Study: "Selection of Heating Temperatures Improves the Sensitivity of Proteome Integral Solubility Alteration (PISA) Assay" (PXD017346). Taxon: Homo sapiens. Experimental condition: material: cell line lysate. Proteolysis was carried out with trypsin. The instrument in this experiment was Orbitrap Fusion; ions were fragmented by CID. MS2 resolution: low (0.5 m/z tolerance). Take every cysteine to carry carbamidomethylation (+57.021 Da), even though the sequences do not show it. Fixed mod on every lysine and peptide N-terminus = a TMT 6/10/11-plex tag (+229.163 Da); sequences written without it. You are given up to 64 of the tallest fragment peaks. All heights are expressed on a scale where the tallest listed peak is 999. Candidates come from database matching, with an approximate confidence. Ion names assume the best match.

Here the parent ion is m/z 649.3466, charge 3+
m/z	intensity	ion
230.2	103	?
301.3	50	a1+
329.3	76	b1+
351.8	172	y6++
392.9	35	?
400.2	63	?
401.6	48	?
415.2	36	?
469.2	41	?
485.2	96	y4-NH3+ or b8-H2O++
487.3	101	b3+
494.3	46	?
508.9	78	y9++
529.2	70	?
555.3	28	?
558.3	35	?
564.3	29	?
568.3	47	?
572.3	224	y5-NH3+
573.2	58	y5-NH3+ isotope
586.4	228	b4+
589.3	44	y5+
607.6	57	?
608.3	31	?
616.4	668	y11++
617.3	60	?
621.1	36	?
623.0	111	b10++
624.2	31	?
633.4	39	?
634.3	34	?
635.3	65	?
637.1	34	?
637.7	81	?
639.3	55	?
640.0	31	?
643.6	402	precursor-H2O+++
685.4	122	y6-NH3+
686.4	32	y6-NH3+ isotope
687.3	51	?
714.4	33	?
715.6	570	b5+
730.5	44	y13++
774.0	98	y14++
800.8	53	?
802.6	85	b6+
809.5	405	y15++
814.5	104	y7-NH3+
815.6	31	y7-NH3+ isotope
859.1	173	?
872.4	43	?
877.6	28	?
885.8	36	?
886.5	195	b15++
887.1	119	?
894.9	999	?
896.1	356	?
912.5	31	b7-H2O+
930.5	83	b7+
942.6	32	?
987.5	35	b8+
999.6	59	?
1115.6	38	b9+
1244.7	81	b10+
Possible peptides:
1. VASVESQGQEISGNRR: 99%
Error: -0.0 ppm
Matched intensity: 58%
From protein: Myomegalin (PDE4DIP, Q5VU43)
Protein's organism: Homo sapiens
Precursor neutral mass: 1945.018 Da
Order not fixed by the main ion series: S12-R15